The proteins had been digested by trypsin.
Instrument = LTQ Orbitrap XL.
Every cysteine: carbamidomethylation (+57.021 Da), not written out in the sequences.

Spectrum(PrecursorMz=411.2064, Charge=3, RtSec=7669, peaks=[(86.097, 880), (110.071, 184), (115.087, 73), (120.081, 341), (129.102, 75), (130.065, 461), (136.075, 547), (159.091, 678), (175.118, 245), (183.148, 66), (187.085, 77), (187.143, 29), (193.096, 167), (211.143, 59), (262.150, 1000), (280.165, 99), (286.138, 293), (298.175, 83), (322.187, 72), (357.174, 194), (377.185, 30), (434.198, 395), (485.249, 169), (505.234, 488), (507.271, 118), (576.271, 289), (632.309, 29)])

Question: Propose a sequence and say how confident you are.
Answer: IGDLAWAAGDSR [0.99]

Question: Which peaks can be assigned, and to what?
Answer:
m/z 175.118: y(1)
m/z 262.150: y(2)
m/z 434.198: y(4)
m/z 505.234: y(5)
m/z 576.271: y(6)
m/z 286.138: b(3)
m/z 357.174: internal GDLA
m/z 86.097: L/I immonium
m/z 159.091: W immonium

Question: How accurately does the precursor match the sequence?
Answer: Taking 411.2070 as the calculated m/z, the error equals -1.6 ppm.